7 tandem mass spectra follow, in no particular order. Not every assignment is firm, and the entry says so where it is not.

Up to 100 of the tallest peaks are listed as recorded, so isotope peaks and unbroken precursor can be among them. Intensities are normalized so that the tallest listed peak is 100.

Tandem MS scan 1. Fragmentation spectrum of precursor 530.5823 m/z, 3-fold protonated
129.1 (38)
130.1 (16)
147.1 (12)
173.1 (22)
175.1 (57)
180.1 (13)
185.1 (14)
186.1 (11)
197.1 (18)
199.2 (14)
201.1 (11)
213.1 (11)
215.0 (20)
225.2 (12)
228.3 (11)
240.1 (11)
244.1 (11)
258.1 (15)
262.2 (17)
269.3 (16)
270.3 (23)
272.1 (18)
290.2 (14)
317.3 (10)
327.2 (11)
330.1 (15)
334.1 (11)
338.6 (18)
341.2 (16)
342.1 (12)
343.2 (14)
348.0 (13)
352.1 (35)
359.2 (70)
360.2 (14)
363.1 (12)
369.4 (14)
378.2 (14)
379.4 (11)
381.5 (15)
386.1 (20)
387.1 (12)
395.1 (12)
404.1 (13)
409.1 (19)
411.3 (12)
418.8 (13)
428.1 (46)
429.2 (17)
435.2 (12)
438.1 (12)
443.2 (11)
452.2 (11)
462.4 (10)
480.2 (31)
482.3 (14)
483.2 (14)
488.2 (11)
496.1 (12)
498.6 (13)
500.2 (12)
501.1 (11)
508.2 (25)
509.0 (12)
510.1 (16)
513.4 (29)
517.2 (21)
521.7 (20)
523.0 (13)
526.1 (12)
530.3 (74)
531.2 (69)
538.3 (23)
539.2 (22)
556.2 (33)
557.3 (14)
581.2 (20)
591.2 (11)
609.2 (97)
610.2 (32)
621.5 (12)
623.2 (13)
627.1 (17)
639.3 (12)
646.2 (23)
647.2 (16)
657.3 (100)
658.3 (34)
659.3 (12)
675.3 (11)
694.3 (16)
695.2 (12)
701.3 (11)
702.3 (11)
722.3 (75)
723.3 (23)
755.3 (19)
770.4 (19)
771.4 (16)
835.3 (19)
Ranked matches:
1. VDHGAEIITQS[+79.9663]PSR: strong, 95%
PTMs: phosphorylation on S11 | Precursor mass error: +0.3 ppm | From protein: Microtubule-associated protein 2 (Map2, P15146) | Species: Rattus norvegicus
Identified fragments: 175.1 [y1] | 215.0 [b2] | 244.1 [y2-H2O] | 262.2 [y2] | 334.1 [b3-H2O] | 341.2 [y3-H2O] | 352.1 [b3] | 359.2 [y3] | 360.2 [y3 13C] | 409.1 [b4] | 428.1 [y4-H3PO4] | 429.2 [y4-H3PO4 13C] | 480.2 [b5] | 508.2 [y4-H2O] | 526.1 [y4] | 556.2 [y9++ or y5-H3PO4] | 591.2 [y10++ or b6-H2O] | 609.2 [b6] | 610.2 [b6 13C] | 657.3 [y6-H3PO4] | 658.3 [y6-H3PO4 13C] | 722.3 [b7] | 723.3 [b7 13C] | 755.3 [y6] | 770.4 [y7-H3PO4] | 835.3 [b8]

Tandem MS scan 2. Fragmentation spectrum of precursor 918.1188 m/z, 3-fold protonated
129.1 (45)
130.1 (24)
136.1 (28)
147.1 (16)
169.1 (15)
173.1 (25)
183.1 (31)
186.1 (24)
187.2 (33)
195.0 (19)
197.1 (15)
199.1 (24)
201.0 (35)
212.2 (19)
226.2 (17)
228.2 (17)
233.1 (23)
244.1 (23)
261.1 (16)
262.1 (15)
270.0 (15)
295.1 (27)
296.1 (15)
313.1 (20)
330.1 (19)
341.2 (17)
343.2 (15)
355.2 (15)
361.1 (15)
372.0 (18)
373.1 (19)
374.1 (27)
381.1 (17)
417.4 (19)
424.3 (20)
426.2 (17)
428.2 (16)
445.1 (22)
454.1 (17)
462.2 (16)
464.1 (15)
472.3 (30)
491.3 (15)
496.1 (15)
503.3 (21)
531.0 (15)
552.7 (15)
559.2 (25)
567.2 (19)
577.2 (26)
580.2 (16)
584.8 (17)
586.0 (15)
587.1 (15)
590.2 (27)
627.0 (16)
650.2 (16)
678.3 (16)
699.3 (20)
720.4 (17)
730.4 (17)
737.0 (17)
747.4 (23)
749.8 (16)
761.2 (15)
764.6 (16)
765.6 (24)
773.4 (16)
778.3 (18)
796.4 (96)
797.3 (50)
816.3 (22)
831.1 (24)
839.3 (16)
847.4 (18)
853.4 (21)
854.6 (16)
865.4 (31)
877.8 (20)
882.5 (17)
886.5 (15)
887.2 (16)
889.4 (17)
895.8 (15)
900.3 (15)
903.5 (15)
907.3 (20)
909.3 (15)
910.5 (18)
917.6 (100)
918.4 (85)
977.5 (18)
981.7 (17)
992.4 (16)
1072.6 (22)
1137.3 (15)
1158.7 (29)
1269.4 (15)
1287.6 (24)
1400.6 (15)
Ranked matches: none found

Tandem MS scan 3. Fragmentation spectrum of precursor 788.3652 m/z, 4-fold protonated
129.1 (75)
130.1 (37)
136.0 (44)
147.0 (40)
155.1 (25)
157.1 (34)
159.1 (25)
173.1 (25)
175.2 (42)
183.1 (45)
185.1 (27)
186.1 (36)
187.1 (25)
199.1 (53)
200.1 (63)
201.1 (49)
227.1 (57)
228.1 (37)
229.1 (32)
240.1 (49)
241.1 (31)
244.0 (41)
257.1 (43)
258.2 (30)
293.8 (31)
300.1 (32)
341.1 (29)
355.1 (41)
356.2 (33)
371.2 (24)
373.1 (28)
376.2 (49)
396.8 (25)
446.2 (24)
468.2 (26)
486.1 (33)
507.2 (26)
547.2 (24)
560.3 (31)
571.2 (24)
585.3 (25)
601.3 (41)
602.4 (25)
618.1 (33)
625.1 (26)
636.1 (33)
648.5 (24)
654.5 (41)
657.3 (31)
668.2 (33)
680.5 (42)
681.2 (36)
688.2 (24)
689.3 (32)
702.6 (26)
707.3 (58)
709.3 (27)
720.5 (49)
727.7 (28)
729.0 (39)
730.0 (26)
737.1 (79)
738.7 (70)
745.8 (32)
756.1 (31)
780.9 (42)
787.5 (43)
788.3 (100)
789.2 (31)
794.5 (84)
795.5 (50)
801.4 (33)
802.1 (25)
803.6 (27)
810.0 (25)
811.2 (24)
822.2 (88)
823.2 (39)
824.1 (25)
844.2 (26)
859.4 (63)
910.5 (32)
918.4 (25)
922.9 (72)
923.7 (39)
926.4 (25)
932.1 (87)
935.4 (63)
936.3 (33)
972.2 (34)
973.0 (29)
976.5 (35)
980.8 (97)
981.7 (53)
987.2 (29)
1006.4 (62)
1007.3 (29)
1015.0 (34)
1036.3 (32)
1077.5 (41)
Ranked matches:
1. KKSEPSS[+79.9663]PDHGSSAIEQDLAALDAEMTQK: weak, 50%
2. KKSEPSSPDHGS[+79.9663]SAIEQDLAALDAEMTQK: very weak, 20%
3. KKSEPSSPDHGSS[+79.9663]AIEQDLAALDAEMTQK: very weak, 15%
4. KKS[+79.9663]EPSSPDHGSSAIEQDLAALDAEMTQK: very weak, 10%
From protein: 1-phosphatidylinositol 4,5-bisphosphate phosphodiesterase beta-1 (Plcb1, P10687) | Species: Rattus norvegicus
Identified fragments (first sequence): 129.1 [y1-H2O or b2++] | 147.0 [y1] | 173.1 [b3++] | 257.1 [b2 or y2-H2O] | 376.2 [y3] | 468.2 [y8++] | 507.2 [y4] | 636.1 [y5] | 657.3 [b6] | 689.3 [b14-H3PO4++ or y6-H2O] | 702.6 [b13++] | 707.3 [y6] | 745.8 [b15-H3PO4++] | 822.2 [y7] | 823.2 [y7 13C] | 859.4 [b16++] | 918.4 [y8-NH3] | 932.1 [b18-H3PO4++] | 935.4 [y8] | 936.3 [y8 13C] | 980.8 [b18++] | 1006.4 [y9] | 1007.3 [y9 13C] | 1036.3 [b9] | 1077.5 [y10]

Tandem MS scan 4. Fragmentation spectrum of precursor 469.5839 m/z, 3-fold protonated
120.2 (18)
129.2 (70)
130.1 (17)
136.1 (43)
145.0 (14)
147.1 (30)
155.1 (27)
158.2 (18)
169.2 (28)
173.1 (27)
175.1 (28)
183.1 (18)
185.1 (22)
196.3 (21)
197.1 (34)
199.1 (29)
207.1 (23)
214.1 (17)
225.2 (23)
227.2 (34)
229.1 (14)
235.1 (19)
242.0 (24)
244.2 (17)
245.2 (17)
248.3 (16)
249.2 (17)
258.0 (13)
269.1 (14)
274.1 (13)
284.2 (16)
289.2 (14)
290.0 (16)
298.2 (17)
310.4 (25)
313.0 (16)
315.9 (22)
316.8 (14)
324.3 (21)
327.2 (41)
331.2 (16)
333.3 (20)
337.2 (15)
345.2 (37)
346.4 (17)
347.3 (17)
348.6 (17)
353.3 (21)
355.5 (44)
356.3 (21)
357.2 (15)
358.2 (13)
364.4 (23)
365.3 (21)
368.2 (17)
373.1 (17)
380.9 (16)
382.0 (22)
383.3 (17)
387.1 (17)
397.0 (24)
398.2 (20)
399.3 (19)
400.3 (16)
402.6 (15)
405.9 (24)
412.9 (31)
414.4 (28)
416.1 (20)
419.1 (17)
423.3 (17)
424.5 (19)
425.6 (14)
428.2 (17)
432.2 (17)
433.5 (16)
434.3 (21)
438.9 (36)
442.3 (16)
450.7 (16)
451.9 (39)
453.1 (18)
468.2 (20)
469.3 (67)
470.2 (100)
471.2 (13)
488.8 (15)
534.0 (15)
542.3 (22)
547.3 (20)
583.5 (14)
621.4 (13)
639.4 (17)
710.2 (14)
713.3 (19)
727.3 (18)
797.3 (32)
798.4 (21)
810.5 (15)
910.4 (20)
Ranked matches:
1. KLLLDPSNT[+79.9663]PTK: strong, 85%
2. KLLLDPS[+79.9663]NTPTK: very weak, 10%
PTMs: phosphorylation on T9 | Precursor mass error: +5.7 ppm | From protein: Ragulator complex protein LAMTOR1 (Lamtor1, Q6P791) | Species: Rattus norvegicus
Identified fragments (first sequence): 129.2 [y1-H2O] | 147.1 [y1] | 214.1 [a2] | 242.0 [b2] | 248.3 [y2] | 337.2 [b3-H2O] | 345.2 [y3] | 364.4 [y6++] | 412.9 [y7++] | 428.2 [y4-H3PO4] | 542.3 [y5-H3PO4] | 583.5 [b5 or y10++] | 727.3 [y6]

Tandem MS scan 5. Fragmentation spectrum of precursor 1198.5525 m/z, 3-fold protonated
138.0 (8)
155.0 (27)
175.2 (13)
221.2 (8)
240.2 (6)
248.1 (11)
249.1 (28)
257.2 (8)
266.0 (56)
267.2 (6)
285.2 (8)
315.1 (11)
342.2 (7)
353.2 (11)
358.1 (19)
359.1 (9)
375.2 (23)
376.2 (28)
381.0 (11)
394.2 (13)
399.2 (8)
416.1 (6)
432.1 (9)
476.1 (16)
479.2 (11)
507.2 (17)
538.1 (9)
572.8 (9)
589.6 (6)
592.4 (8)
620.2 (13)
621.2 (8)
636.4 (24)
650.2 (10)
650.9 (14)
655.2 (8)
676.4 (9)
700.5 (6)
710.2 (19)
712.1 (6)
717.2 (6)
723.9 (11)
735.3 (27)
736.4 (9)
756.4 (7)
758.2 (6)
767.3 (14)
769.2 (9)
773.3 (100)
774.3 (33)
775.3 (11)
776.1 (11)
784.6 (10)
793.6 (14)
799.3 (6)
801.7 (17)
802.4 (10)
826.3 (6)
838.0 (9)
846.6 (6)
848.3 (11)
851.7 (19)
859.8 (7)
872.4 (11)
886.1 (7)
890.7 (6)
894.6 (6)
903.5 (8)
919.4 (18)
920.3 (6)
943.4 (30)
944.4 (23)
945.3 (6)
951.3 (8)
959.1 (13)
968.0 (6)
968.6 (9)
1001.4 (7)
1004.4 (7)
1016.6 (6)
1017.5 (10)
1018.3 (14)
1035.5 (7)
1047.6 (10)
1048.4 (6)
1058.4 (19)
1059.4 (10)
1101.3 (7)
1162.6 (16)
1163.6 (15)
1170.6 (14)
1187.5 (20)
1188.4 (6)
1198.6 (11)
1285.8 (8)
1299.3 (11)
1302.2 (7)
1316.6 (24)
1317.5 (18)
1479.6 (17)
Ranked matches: unknown

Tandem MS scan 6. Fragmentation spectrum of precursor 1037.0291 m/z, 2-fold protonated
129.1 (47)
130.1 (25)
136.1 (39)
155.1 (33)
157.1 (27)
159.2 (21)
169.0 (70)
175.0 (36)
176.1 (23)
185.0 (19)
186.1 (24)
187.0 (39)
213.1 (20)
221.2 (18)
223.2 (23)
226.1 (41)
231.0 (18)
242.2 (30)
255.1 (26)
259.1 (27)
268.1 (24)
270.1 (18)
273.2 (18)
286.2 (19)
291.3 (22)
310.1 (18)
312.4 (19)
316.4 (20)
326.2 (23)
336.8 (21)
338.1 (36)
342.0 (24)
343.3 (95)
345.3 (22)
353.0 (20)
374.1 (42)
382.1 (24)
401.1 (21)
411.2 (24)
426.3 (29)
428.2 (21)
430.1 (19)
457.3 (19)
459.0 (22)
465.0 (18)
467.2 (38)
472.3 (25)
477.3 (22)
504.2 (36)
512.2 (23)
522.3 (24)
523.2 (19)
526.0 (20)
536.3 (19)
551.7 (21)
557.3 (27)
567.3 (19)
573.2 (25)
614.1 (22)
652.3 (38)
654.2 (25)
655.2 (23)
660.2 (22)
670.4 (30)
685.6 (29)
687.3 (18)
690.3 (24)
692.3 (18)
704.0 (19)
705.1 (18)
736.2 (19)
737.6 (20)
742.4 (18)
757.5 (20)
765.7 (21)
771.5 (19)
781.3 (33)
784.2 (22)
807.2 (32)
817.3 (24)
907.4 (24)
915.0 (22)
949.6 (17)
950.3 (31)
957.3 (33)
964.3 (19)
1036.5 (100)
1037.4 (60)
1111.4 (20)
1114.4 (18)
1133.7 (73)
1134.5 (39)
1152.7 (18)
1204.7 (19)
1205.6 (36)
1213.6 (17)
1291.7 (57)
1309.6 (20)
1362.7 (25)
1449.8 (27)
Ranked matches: no reliable match

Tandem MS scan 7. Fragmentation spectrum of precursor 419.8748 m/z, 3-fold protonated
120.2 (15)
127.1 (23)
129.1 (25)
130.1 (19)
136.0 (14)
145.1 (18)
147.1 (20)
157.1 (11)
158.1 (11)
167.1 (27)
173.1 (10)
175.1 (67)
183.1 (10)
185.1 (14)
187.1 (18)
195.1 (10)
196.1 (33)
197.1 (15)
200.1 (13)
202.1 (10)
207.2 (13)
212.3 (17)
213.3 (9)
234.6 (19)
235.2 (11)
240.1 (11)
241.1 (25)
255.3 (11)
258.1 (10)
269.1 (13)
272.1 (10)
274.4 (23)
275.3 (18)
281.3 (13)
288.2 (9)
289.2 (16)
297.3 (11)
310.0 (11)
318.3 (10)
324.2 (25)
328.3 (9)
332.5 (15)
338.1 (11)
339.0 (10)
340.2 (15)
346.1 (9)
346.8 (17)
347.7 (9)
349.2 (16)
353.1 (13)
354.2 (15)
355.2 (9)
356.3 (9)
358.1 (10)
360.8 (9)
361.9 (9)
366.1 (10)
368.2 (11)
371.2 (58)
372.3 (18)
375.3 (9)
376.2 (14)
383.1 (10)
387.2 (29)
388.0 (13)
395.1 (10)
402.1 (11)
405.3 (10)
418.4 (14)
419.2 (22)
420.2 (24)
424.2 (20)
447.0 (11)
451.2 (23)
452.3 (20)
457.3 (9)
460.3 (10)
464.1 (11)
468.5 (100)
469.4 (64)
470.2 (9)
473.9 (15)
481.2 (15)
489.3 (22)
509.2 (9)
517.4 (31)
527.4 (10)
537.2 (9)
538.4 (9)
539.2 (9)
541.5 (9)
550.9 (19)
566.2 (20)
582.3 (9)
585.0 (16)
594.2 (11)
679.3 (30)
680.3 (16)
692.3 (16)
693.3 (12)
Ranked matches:
1. GS[+79.9663]PTRPNPPVR: very strong, 98%
PTMs: phosphorylation on S2 | Precursor mass error: -0.1 ppm | From protein: Dihydropyrimidinase-related protein 3 (Dpysl3, Q62952) | Species: Rattus norvegicus
Identified fragments: 175.1 [y1] | 340.2 [y6++] | 371.2 [y3] | 372.3 [y3 13C] | 468.5 [y4 or y8++] | 517.4 [y9++] | 582.3 [y5] | 679.3 [y6] | 680.3 [y6 13C]

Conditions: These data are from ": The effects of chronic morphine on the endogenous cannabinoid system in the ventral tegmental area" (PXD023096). The sample originates from Rattus norvegicus. Note that the instrument was Orbitrap Fusion Lumos. Low-resolution MS/MS; allow 0.5 m/z on fragment masses.